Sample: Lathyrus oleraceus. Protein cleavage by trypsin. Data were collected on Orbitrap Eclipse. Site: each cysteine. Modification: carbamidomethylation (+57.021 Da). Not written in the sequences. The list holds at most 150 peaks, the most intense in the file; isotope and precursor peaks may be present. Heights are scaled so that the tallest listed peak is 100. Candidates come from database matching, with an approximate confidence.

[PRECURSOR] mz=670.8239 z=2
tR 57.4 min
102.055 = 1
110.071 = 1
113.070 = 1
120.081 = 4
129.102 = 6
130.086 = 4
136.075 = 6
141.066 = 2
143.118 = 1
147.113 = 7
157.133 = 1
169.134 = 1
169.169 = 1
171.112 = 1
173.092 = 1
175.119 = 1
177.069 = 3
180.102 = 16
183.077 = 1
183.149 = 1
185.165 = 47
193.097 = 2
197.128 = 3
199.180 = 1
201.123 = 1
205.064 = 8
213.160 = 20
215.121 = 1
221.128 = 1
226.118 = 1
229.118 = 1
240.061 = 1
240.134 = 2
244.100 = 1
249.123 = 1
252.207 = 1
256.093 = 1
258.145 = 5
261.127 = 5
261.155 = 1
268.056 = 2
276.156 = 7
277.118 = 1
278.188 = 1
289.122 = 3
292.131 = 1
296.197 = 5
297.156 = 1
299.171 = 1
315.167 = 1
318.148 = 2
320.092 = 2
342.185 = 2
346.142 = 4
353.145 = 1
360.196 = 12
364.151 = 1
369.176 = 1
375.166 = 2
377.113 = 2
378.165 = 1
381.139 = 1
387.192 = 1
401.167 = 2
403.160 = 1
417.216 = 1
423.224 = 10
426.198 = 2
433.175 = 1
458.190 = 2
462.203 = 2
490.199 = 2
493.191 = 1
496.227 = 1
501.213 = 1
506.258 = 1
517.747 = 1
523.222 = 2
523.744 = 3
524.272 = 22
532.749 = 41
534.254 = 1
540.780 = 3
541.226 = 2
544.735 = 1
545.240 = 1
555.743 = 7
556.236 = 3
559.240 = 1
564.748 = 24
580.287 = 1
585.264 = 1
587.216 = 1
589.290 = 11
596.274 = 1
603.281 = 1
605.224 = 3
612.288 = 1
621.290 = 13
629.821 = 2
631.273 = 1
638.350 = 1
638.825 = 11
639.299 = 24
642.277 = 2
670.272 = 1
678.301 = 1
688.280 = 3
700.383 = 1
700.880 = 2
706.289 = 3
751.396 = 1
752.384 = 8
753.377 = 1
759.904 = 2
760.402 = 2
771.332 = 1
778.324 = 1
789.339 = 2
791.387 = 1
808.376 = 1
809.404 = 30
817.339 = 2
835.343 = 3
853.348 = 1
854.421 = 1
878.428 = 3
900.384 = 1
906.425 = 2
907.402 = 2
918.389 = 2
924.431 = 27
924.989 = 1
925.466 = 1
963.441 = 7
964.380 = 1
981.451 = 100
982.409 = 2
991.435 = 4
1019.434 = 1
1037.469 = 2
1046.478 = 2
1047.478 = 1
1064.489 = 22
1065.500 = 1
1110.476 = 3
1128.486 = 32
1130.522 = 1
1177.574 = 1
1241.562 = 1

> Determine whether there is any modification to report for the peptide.
Yes, it carries oxidation on M3 and deamidation on N5.

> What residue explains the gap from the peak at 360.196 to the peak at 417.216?
With a residue mass of 57.021, glycine (G) matches the gap of 57.020.

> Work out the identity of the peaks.
- y1 +K, 147.11
- y2 +E, 276.16
- y3 +F, 423.22
- y4 +T, 524.27
- y5 +D, 639.30
- y6 +I, 752.38
- y7 +G, 809.40
- y8 +N(deam), 924.43
- y9 +G, 981.45
- y10 +M(ox), 1128.49
- y10++, 564.75
- y11 +L, 1241.56
- y11++, 621.29
- b2 +VL, 213.16
- b3 +M(ox), 360.20
- b4 +G, 417.22
- y1-H2O, 129.10
- y1-NH3, 130.09
- y2-H2O, 258.15
- y4-H2O, 506.26
- y7-H2O, 791.39
- y8-H2O, 906.43
- y8-NH3, 907.40
- y9-H2O, 963.44
- y10-CH4SO, 1064.49
- y10-H2O, 1110.48
- y10-CH4SO++, 532.75
- y10-H2O++, 555.74
- y10-NH3++, 556.24
- y11-CH4SO, 1177.57
- y11-CH4SO++, 589.29
- y11-H2O++, 612.29
- b3-CH4SO, 296.20
- b3-H2O, 342.19
- b7-CH4SO, 638.35
- b8-CH4SO, 753.38
- b9-CH4SO, 854.42
- a2, 185.17
- precursor-CH4SO++, 638.83
- int GI-CO, 143.12
- int GI, 171.11
- int M(ox)G-CO, 177.07
- int ID-CO, 201.12
- int M(ox)G, 205.06
- int TF-CO, 221.13
- int ID, 229.12
- int TF, 249.12
- int LM(ox), 261.13
- int FE, 277.12
- int LM(ox)G, 318.15
- int M(ox)GN(deam), 320.09
- int DTF-H2O, 346.14
- int DTF, 364.15
- int M(ox)GN(deam)G, 377.11
- int TFE, 378.17
- int N(deam)GID, 401.17
- int LM(ox)GN(deam), 433.18
- int DTFE, 493.19
- immonium E, 102.06
- immonium F, 120.08
- y10-CH4SO isotope, 1065.50

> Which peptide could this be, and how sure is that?
VLM(ox)GN(deam)GIDTFEK
Est. probability: 99%
Competing matches: none close

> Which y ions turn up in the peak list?
y1, y2, y3, y4, y5, y6, y7, y8, y9, y10 and y11.

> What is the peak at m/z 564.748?
The peak at m/z 564.748 belongs to y10++, i.e. the last 10 residues (MGNGIDTFEK), charge 2+.

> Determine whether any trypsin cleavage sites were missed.
None were missed.

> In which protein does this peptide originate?
DUF1990 domain-containing protein (KIW84_043125, A0A9D5AU14, Pisum sativum), residues 59 to 70.